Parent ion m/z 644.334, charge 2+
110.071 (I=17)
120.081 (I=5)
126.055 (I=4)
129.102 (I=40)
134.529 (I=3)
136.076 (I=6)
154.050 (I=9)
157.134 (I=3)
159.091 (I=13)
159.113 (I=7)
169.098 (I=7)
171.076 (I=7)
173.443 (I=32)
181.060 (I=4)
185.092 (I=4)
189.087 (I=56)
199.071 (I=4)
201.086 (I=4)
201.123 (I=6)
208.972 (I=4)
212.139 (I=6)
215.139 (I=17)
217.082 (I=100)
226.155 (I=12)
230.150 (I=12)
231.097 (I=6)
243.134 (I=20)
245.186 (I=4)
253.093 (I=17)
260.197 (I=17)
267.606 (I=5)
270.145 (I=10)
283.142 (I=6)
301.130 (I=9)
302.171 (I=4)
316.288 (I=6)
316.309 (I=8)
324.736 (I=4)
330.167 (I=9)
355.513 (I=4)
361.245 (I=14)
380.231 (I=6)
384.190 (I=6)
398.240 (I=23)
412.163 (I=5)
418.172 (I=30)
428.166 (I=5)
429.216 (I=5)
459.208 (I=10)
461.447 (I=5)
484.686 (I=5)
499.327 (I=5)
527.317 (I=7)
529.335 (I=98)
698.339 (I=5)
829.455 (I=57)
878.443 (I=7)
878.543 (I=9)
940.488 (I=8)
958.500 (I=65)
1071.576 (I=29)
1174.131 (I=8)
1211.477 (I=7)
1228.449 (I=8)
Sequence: SEIEWNPATKL
Chance of being right: 99%
Not ruled out: none
PTMs: none | Matched intensity: 64% | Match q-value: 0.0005
Peaks accounted for:
b2 217.082
y5 529.335
y8 958.500
y7 829.455
a2 189.087
y9 1071.576
int. PATK 398.240
int. EI 243.134
y2 260.197
int. EI-CO 215.139
y3 361.245
W immonium 159.091
int. TK 230.150
b4 459.208
int. PAT 270.145
b3 330.167
int. WN 301.130
y8-H2O 940.488
int. PA 169.098
int. NPAT 384.190
int. TK-H2O 212.139
int. NPA 283.142
int. IEW 429.216
a3 302.171
b2-H2O 199.071

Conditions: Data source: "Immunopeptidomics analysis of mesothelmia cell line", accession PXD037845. The sample was prepared from Homo sapiens. The peptides were analyzed without enzymatic digestion. Mass spectrometer: Orbitrap Fusion.